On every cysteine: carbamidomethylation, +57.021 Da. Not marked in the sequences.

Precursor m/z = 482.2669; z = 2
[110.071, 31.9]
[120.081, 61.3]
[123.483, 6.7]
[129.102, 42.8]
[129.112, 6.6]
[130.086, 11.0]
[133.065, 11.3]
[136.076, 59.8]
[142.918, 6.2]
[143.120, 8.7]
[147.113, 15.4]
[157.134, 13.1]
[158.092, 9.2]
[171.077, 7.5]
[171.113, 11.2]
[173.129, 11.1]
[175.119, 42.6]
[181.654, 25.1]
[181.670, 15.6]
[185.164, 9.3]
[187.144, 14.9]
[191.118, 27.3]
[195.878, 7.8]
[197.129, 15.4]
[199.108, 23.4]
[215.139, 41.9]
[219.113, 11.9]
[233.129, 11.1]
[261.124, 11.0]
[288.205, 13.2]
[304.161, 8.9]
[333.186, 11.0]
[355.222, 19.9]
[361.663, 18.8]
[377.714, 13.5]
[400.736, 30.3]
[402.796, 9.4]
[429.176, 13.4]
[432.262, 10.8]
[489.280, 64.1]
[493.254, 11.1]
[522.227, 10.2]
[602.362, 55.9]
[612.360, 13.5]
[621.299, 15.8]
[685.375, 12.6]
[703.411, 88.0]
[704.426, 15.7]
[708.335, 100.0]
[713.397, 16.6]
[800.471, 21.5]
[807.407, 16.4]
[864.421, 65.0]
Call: YPTLGVGTR (prob. 0.99)
Modified residues: none; Monoisotopic mass: 962.5185 Da; Error: +0.7 ppm; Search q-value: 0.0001; From protein: Uncharacterized protein Rv1289 (Rv1289, P9WM37); Location: 40-48; Taxon: Mycobacterium tuberculosis; Order taken from the database: G7-T8
Marked peaks: y1 (175.119), y3 (333.186), y4 (432.262), y5 (489.280), y6 (602.362), y7 (703.411), y8 (800.471), y8++ (400.736), b2 (261.124), y1-NH3 (158.092), a2 (233.129), imm(Y) (136.076)

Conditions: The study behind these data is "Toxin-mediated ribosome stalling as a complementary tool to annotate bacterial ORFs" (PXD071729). This sample is of Mycobacterium tuberculosis H37Rv origin. Enzyme: trypsin. Note that the instrument was Orbitrap Eclipse.